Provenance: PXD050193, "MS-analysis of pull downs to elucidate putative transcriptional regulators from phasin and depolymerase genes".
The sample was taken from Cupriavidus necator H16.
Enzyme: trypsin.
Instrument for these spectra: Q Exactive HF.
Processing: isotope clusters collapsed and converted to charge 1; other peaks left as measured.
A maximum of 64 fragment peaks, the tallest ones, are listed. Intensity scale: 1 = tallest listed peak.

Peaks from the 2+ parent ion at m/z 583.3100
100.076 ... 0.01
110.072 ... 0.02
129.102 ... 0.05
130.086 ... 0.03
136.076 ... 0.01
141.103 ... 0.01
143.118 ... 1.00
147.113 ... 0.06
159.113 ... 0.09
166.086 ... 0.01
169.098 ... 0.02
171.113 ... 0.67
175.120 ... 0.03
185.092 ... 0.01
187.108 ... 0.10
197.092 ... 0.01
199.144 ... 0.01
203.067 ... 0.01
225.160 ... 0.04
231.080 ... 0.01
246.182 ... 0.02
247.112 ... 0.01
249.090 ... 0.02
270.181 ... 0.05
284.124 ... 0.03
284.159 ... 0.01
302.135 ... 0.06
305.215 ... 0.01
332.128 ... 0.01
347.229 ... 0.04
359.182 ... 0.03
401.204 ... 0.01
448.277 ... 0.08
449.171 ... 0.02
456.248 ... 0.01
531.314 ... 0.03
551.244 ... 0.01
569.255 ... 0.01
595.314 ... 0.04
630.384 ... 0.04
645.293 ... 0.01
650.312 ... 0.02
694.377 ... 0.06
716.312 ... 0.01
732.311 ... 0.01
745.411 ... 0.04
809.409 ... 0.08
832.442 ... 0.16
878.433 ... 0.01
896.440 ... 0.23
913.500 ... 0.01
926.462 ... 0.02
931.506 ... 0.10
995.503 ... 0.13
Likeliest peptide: AVVSDVM(+15.99)TTVK - confident
PTMs: oxidation on M7; Elemental formula: C49H88N12O18S; Share of listed intensity explained: 91%; From protein: ABC transporter substrate-binding protein (ttg2D, Q0K680); Position in protein: 37-47; Protein's organism: Cupriavidus necator; Observed mass: 1164.605 Da; Stretches of unproven order: A1-V2
Fragment assignments:
147.113: y1
246.182: y2
347.229: y3
448.277: y4
595.314: y5
694.377: y6
809.409: y7
896.440: y8
995.503: y9
171.113: b2
270.181: b3
129.102: y1-H2O
130.086: y1-NH3
531.314: y5-CH4SO
630.384: y6-CH4SO
745.411: y7-CH4SO
832.442: y8-CH4SO
878.433: y8-H2O
931.506: y9-CH4SO
143.118: a2
159.113: VS-CO internal
169.098: VS-H2O internal
187.108: VS internal
199.144: VV internal
203.067: SD internal
231.080: M(+15.99)T-H2O internal
247.112: VM(+15.99) internal
249.090: M(+15.99)T internal
284.124: VSD-H2O internal
302.135: VSD internal
401.204: VVSD internal
449.171: SDVM(+15.99) internal